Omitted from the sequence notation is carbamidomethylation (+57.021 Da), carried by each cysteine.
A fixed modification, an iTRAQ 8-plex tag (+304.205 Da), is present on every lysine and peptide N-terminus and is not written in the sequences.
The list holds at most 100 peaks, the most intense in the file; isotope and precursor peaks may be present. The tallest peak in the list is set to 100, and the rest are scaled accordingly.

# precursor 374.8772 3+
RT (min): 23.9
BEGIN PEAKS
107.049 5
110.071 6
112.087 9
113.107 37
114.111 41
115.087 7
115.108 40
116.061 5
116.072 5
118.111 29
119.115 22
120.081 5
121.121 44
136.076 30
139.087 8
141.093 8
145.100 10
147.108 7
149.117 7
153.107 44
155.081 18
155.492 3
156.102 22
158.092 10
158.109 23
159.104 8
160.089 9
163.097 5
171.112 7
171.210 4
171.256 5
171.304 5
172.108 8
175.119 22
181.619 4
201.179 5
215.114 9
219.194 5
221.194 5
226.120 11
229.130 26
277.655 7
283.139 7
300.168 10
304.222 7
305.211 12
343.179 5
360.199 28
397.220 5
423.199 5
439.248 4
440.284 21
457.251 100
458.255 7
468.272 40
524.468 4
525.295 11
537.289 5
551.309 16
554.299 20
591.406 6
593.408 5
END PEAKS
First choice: YTPPGAGR, confident, 98%
Modified residues: only the fixed ones
Precursor mass error: -3.4 ppm
Bond coverage: 5 of 7
Precursor neutral mass: 1121.610 Da
Order not shown by the fragments: G5-G7
Ions assigned: 112.09 = imm R-17 | 113.11 = reporter ion | 114.11 = reporter ion | 115.11 = reporter ion | 118.11 = reporter ion | 119.12 = reporter ion | 121.12 = reporter ion | 136.08 = imm Y | 155.08 = int PG | 158.09 = y1-17 | 175.12 = y1 | 215.11 = y2-17 | 226.12 = int PGA | 229.13 = y5^2 | 277.66 = y6^2 | 283.14 = int PGAG | 305.21 = whole tag | 343.18 = y4-17 | 360.20 = y4 | 440.28 = a1 | 457.25 = y5 | 458.26 = y5 M+1 | 468.27 = b1 | 551.31 = b2-18 | 554.30 = y6

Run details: The sample is from Capra hircus. Experimental condition: strain: Anhui white goat; material: ovary; itraq mix: prepubertal and pubertal ovaries. Protein cleavage by trypsin. Note that the instrument was Q Exactive HF.